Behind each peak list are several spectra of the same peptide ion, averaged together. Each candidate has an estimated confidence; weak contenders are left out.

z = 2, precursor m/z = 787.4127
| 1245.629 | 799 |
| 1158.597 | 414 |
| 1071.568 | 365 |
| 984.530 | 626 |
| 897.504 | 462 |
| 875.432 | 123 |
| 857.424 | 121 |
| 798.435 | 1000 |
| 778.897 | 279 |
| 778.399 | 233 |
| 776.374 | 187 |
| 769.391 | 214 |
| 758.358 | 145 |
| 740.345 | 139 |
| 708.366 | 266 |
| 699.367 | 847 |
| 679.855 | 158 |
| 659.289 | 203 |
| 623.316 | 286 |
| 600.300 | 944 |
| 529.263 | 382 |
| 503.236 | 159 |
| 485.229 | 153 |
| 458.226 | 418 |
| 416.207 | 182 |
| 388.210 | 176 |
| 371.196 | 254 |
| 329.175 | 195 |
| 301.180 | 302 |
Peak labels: y8 = 798.44, y6 = 600.30, y7 = 699.37, y13 = 1245.63, y10 = 984.53, y9 = 897.50, y4 = 458.23, y12 = 1158.60, y5 = 529.26, y11 = 1071.57, a4 = 301.18, y13^2 = 623.32, precursor-17^2 = 778.90, y15^2 = 708.37, y3 = 371.20, precursor-18^2 = 778.40, b8-18 = 659.29, b4 = 329.18, b9 = 776.37, b5 = 416.21, a5 = 388.21, b6 = 503.24, y14^2 = 679.86, b6-18 = 485.23, b9-18 = 758.36, b10 = 875.43, b10-18 = 857.42
Best hit: GTGISSSSVVVAASHSK
Est. probability: 99%
Elemental formula: C65H112N20O25; Share of listed intensity explained: 96%; Backbone bonds with an ion: 13 of 16

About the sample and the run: The sample was prepared from Zea mays. How were the ions fragmented? By CID.